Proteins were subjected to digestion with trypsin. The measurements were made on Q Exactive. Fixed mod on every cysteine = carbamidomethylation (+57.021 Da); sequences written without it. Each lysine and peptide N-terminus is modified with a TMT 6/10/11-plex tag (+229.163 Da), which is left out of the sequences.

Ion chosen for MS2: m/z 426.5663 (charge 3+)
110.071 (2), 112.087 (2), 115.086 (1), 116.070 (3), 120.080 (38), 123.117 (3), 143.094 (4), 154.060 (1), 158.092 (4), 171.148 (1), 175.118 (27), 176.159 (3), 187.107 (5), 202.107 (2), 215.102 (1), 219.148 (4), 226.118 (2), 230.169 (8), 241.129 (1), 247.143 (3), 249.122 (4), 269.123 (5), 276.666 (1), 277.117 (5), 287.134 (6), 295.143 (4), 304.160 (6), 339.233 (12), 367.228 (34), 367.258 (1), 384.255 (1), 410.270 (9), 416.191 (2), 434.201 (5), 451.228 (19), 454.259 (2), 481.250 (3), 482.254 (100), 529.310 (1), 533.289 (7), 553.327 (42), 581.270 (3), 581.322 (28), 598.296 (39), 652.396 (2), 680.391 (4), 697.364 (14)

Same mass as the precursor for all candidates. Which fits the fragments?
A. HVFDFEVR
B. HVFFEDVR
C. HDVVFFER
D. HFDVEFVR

Choose C, HDVVFFER. Ion types: b and y; matched: 2 for A, 2 for B, 10 for C and 2 for D.

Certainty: secure, 99%
Annotated peaks:
110.07 immonium H
112.09 immonium R-NH3
120.08 immonium F
158.09 y1-NH3
175.12 y1
187.11 internal DV-CO
215.10 internal DV
219.15 internal VF-CO
226.12 y3++
230.17 intact tag
247.14 internal VF
249.12 internal FE-CO
277.12 internal FE
287.13 y2-NH3
295.14 internal FF
304.16 y2
339.23 a1
367.23 b1
434.20 y3-NH3
451.23 y3
454.26 a2
482.25 b2
553.33 a3
581.27 y4-NH3
581.32 b3
598.30 y4
652.40 a4
680.39 b4
697.36 y5